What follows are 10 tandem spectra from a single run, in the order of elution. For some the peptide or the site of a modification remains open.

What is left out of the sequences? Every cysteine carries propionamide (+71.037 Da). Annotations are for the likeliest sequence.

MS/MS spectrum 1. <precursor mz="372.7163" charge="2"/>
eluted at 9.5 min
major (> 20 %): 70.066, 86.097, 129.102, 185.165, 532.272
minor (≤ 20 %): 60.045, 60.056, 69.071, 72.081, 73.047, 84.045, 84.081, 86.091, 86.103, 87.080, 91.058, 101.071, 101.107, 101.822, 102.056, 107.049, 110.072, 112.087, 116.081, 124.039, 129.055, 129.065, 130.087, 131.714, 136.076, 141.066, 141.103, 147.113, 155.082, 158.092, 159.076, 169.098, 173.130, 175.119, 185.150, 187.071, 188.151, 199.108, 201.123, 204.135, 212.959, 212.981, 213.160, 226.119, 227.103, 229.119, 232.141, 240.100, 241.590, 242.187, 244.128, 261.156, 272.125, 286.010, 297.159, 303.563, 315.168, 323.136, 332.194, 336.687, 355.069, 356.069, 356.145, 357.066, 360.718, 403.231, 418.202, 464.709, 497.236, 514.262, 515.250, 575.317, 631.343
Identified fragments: V immonium at 72.081, E-H2O immonium at 84.045, K-NH3 immonium at 84.081, L/I immonium at 86.097, K immonium at 101.107, E immonium at 102.056, y1-H2O+ at 129.102, y1-NH3+ at 130.087, y1+ at 147.113, a2+ at 185.165, internal VE-CO at 201.123, b2+ at 213.160, internal VE at 229.119, y2-NH3+ at 244.128, y2+ at 261.156, internal EAA at 272.125, y3-NH3+ at 315.168, y3+ at 332.194, y4+ at 403.231, y5-H2O+ at 514.262, y5-NH3+ at 515.250, y5+ at 532.272, y6+ at 631.343
Best candidate: IVEAANK 0.95
Precursor error: +0.4 ppm; Bond coverage: 6 of 6; Taxon: Bos taurus

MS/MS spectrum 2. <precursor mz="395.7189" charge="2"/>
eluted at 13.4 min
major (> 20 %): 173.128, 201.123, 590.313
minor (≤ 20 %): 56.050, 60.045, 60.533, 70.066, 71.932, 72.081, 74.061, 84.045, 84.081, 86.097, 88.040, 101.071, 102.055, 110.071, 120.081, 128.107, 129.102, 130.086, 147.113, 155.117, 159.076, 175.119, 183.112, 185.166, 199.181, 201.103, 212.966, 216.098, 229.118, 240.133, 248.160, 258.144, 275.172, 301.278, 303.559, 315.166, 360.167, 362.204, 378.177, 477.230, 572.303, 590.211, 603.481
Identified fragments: S immonium at 60.045, V immonium at 72.081, a1+ at 74.061, Q-NH3 immonium at 84.045, K-NH3 immonium at 84.081, L/I immonium at 86.097, D immonium at 88.040, Q immonium at 101.071, y1-H2O+ at 129.102, y1-NH3+ at 130.086, y1+ at 147.113, a2+ at 173.128, b2-H2O+ at 183.112, b2+ at 201.123, internal SQ at 216.098, internal ID at 229.118, y2-NH3+ at 258.144, y2+ at 275.172, y3+ at 362.204, y4+ at 477.230, y5-H2O+ at 572.303, y5+ at 590.313
Best candidate: TVIDSQK 0.90
Precursor error: +0.0 ppm; Bond coverage: 5 of 6; Taxon: Bos taurus

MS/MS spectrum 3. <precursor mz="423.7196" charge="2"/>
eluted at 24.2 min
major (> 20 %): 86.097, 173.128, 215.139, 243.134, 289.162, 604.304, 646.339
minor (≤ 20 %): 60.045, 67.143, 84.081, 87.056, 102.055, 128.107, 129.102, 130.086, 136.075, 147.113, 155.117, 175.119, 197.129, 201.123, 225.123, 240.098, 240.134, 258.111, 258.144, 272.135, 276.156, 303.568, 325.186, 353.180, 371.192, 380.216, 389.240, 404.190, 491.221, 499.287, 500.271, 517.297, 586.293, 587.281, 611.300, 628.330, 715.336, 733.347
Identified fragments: S immonium at 60.045, L/I immonium at 86.097, N immonium at 87.056, E immonium at 102.055, internal LS-CO at 173.128, y1+ at 175.119, internal LS at 201.123, a2+ at 215.139, b2-H2O+ at 225.123, b2+ at 243.134, y2-NH3+ at 272.135, y2+ at 289.162, y3+ at 404.190, y4+ at 491.221, y5-H2O+ at 586.293, y5-NH3+ at 587.281, y5+ at 604.304, y6-H2O+ at 715.336, y6+ at 733.347
Best candidate: LELSDNR 0.95
Precursor error: +0.4 ppm; Bond coverage: 6 of 6

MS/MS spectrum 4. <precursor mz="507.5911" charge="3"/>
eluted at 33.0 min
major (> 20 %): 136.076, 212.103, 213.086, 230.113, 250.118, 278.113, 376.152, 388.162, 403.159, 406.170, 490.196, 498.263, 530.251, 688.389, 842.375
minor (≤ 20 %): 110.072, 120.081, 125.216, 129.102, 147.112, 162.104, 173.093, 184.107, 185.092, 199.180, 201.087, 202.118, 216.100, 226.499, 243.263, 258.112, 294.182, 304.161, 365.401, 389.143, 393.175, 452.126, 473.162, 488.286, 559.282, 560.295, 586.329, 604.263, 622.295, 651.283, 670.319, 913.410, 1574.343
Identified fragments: no assignments
Best candidate: none found

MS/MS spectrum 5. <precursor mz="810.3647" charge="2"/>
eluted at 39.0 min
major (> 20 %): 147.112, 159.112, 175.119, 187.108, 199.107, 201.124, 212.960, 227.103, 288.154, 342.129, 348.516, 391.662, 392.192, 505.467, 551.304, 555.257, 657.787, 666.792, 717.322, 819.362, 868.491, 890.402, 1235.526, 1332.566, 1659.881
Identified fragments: no assignments
Best candidate: no peptide assigned

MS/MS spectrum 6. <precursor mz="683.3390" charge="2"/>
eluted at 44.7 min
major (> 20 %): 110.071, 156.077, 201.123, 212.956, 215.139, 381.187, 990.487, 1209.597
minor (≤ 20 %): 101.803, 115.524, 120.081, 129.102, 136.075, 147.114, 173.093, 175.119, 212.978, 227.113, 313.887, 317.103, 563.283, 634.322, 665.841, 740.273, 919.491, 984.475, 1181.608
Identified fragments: no assignments
Best candidate: no reliable match

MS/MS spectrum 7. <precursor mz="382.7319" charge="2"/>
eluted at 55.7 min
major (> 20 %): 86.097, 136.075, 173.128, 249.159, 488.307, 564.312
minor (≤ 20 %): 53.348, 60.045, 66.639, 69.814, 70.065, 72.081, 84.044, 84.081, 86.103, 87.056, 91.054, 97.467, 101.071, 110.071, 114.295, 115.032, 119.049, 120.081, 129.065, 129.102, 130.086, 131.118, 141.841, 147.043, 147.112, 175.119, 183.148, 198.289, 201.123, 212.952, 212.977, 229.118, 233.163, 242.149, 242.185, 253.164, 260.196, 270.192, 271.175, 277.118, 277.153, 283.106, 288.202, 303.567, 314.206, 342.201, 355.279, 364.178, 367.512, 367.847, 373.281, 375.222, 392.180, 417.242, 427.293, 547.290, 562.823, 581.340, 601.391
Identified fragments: no assignments
Best candidate: no reliable match

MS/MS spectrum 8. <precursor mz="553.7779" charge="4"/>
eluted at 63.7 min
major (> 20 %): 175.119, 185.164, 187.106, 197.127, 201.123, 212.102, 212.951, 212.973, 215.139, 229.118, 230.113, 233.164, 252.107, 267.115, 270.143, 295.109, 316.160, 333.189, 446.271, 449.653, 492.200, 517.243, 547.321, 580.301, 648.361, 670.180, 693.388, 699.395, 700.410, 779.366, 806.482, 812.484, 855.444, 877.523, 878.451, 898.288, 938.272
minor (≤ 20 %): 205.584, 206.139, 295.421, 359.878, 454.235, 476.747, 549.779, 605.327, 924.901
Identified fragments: no assignments
Best candidate: no confident match

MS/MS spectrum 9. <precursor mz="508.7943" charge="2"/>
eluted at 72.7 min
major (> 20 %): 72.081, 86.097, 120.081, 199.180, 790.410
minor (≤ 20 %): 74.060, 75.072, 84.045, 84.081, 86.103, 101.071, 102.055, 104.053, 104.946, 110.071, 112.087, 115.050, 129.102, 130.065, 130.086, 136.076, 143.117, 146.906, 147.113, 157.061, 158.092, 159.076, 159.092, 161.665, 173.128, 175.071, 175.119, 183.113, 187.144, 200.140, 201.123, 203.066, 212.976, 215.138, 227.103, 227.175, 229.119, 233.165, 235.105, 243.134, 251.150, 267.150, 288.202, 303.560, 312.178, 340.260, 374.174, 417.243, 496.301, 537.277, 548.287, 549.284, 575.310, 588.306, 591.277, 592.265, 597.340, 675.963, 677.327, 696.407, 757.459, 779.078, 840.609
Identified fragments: E-H2O immonium at 84.045, L/I immonium at 86.097, E immonium at 102.055, M immonium at 104.053, R-NH3 immonium at 112.087, y1-NH3+ at 158.092, y1+ at 175.119, a2+ at 199.180, internal IE-CO at 215.138, b2+ at 227.175, internal IE at 243.134, b3+ at 340.260, internal IEM at 374.174, y3+ at 417.243, y4+ at 548.287, y5+ at 677.327, y6+ at 790.410
Best candidate: LIIEMLER 0.70

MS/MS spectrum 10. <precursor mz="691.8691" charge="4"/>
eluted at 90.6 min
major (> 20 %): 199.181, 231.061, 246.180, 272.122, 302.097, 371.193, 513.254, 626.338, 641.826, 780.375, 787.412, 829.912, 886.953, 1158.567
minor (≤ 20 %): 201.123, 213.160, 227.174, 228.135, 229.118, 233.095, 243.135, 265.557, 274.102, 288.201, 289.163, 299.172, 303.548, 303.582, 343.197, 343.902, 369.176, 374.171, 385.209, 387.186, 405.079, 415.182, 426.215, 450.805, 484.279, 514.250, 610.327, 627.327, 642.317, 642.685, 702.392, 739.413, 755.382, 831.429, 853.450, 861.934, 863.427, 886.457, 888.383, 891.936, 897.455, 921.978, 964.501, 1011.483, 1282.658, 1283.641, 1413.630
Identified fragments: no assignments
Best candidate: unidentified
Several fragments fit a peptide of similar m/z: GVDVIIEMLANVNLSNDLNLLSHGGR (4+, m/z 691.62): b3+ at 272.122, y3+ at 289.163, b4+ at 371.193, b5+ at 484.279, y5+ at 513.254, y6+ at 626.338, y12+ at 1282.658

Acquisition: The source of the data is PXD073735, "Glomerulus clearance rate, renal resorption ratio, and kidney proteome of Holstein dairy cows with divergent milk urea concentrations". The origin of the sample is Bos taurus. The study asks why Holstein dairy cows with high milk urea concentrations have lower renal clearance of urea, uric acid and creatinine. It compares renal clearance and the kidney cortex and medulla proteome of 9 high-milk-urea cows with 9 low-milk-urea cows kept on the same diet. Sample conditions: strain: German Holstein; material: kidney cortex and medulla; medium: total mixed ration, 15% crude protein. The digestion used trypsin. Acquisition was done on Q Exactive HF.